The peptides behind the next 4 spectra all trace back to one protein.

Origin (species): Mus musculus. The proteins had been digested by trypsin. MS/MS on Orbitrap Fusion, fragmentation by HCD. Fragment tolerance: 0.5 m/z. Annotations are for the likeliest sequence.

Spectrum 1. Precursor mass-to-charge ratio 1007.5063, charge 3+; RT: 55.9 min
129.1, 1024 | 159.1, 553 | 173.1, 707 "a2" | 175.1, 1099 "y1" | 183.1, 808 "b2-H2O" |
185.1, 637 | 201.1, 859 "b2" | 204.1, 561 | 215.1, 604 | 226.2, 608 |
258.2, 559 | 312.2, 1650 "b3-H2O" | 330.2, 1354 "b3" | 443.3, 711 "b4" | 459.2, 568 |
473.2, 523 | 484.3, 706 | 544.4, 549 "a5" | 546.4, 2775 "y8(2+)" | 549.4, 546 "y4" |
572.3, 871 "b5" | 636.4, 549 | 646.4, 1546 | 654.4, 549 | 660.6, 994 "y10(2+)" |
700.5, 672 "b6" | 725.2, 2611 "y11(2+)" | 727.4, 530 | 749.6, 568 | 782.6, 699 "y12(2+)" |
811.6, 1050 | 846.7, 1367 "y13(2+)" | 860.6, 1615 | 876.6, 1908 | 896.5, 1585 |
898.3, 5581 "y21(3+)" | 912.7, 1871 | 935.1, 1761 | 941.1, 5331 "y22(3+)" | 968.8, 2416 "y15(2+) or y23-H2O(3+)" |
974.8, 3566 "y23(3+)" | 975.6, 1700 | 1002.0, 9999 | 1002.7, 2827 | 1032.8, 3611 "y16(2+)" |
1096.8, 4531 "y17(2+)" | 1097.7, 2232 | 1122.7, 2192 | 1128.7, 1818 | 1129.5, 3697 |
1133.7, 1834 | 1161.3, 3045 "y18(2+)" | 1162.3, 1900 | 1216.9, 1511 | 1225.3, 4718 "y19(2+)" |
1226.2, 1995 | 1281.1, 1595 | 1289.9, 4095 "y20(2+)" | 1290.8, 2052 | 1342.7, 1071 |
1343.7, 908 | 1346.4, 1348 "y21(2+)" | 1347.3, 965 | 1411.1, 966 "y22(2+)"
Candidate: VTELEQEKQLMQDELDRKEEQVFR
Reliability: 0.99

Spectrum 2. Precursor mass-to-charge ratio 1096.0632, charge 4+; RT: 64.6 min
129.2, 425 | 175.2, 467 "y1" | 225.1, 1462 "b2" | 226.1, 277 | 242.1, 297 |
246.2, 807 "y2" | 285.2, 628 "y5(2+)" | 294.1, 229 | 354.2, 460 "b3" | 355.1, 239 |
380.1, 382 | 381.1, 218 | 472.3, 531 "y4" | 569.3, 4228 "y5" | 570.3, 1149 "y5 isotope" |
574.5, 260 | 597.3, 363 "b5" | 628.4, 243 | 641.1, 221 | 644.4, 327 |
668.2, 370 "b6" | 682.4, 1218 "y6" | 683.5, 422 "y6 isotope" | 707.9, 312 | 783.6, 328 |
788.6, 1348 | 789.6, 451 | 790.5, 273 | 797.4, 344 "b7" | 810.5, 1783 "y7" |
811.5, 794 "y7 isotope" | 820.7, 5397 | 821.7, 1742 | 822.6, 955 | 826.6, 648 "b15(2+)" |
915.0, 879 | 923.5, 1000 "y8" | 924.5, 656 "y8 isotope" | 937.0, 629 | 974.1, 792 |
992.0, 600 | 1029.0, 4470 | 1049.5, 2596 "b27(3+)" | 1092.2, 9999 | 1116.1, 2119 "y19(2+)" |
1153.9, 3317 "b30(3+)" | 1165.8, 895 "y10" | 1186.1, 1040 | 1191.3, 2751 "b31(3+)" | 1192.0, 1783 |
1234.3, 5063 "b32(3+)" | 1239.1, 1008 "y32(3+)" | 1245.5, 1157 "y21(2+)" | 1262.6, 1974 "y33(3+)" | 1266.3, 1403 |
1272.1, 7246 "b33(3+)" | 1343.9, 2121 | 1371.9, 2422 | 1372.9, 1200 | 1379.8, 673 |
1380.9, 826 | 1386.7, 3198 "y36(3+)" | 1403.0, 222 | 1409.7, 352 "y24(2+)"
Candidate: SHENEAEALRGEIQSLKEENNRQQQLLAQNLQLPPEAR
Reliability: 0.99

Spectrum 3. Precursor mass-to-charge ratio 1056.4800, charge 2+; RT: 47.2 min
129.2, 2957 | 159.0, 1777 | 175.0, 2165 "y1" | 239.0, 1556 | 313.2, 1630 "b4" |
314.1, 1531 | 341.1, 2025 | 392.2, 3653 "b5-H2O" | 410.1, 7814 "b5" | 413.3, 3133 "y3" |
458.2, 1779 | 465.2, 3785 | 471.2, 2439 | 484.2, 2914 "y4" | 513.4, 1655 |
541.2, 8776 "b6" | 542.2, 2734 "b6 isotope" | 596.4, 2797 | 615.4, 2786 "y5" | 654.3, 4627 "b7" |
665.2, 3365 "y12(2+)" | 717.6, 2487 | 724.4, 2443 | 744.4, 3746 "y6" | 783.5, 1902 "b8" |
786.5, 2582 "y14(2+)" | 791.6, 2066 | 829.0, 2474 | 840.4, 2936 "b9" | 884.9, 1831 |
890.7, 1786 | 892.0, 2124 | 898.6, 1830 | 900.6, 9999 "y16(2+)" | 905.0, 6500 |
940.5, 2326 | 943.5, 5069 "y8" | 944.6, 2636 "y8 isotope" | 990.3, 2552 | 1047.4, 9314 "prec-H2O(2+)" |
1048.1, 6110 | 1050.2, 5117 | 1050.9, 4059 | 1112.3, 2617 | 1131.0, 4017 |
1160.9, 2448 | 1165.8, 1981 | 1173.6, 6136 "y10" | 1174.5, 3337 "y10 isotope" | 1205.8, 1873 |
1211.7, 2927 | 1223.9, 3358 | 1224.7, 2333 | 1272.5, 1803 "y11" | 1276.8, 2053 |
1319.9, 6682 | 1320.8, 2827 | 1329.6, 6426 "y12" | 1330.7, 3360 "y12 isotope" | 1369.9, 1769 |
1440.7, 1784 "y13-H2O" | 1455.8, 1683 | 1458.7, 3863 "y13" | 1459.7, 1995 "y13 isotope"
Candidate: [Gln->pyro-Glu]-QGGSPMIEGVDDAKEMAHTR
Reliability: 0.99

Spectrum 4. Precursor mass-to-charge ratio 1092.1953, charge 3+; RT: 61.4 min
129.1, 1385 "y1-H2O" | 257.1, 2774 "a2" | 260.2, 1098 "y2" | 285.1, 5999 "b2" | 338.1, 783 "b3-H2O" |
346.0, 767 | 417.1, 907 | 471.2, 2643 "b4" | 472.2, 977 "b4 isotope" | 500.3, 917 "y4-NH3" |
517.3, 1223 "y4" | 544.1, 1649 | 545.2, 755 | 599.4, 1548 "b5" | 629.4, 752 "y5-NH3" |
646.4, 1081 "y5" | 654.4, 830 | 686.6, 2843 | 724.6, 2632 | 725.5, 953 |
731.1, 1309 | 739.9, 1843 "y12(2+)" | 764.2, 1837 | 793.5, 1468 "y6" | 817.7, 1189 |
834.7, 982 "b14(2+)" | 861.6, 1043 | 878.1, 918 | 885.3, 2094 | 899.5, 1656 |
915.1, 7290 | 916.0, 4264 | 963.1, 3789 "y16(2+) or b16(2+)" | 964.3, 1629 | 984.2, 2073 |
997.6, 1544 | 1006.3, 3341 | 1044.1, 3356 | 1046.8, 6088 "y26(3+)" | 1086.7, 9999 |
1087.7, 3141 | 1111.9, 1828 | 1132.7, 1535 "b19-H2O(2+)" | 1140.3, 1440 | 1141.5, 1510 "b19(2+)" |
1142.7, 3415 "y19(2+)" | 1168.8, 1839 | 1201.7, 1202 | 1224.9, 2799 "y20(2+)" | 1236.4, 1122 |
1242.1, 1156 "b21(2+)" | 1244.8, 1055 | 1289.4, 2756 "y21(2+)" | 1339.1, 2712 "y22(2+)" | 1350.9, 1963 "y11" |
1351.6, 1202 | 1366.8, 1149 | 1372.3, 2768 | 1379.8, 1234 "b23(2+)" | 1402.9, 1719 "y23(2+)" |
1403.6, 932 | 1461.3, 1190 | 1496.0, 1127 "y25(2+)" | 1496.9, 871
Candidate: HFADKVEYQCEGFLEKNKDTVFEEQIK
Reliability: 0.99

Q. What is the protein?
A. Unconventional myosin-Va (Myo5a, Q99104).